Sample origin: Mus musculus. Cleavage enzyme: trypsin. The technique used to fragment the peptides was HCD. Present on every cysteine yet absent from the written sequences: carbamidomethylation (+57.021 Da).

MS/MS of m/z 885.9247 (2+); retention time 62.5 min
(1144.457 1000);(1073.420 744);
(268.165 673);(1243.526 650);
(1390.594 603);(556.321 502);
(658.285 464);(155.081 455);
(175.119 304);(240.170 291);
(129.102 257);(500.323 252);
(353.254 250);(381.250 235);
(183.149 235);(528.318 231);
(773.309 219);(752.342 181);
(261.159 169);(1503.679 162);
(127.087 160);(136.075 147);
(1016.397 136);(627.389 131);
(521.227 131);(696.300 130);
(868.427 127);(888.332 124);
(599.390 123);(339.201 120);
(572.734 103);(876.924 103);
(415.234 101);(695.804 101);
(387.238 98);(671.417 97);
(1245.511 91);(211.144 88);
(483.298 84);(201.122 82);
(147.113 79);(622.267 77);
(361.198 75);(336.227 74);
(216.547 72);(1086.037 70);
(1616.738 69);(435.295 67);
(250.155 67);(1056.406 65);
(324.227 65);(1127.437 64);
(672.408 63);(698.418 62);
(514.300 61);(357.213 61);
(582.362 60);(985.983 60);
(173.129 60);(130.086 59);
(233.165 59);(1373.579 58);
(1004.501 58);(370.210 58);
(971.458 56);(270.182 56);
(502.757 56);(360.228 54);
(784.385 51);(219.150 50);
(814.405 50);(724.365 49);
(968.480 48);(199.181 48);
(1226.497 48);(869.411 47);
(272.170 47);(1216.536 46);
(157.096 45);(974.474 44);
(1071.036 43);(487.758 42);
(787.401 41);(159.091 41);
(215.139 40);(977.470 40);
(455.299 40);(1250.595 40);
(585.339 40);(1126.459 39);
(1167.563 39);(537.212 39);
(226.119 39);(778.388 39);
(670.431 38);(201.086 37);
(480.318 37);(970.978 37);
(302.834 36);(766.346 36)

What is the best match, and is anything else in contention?
GPILFVAGQDDHCWR (prob. 99%)

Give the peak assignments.
175.119	y1
361.198	y2
521.227	y3
658.285	y4
773.309	y5
888.332	y6
1016.397	y7
1073.420	y8
537.212	y8++
1144.457	y9
572.734	y9++
1243.526	y10
622.267	y10++
1390.594	y11
695.804	y11++
1503.679	y12
752.342	y12++
155.081	b2
268.165	b3
381.250	b4
528.318	b5
627.389	b6
698.418	b7
1127.437	y9-NH3
1226.497	y10-NH3
1373.579	y11-NH3
250.155	b3-H2O
127.087	a2
240.170	a3
353.254	a4
500.323	a5
599.390	a6
670.431	a7
876.924	precursor-H2O++
183.149	internal PI-CO
211.144	internal PI
233.165	internal LF-CO
261.159	internal LF
324.227	internal PIL
360.228	internal LFV
159.091	imm. W
696.300	y11++ iso1